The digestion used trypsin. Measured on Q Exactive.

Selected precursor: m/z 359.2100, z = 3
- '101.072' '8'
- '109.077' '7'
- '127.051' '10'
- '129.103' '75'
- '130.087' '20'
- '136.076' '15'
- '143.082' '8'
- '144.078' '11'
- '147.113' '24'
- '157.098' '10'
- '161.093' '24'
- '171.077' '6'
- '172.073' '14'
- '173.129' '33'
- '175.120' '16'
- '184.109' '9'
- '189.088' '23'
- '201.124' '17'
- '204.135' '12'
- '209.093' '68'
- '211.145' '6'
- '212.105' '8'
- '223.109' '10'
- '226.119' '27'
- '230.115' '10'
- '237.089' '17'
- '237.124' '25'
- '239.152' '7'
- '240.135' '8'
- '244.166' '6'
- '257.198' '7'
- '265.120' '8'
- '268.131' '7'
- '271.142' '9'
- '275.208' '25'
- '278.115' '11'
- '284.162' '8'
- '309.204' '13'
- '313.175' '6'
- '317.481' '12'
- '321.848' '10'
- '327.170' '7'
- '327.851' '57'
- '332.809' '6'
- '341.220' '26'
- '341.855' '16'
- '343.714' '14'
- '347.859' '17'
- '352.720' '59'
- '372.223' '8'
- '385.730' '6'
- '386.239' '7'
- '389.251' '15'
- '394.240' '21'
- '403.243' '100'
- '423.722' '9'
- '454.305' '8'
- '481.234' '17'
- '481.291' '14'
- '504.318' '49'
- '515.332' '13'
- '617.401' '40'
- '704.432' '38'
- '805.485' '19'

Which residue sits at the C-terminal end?
It is lysine (K).

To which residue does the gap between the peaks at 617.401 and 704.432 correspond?
Delta = 87.031; match: serine (S) (residue mass 87.032).

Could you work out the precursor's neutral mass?
1074.608 Da, which is the difference m/z − 1.00728 multiplied by 3.

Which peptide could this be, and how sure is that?
NGVTSLTQKK
Estimated probability: 0.99

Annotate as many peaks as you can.
imm. Q (101.072), y1-H2O (129.103), y1-NH3 (130.087), a2 (144.078), y1 (147.113), b2 (172.073), y2-H2O (257.198), b3 (271.142), y2 (275.208), y5 2+ (309.204), y6-H2O 2+ (343.714), y6 2+ (352.720), y3-NH3 (386.239), y7-H2O 2+ (394.240), y7 2+ (403.243), y9 2+ (481.291), y4 (504.318), y5 (617.401), y6 (704.432), y7 (805.485)

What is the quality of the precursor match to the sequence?
The calculated m/z comes out at 359.2084, for an error of +4.5 ppm.

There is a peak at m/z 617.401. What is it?
That peak, m/z 617.401, is y5: the last 5 residues (LTQKK), charge 1+.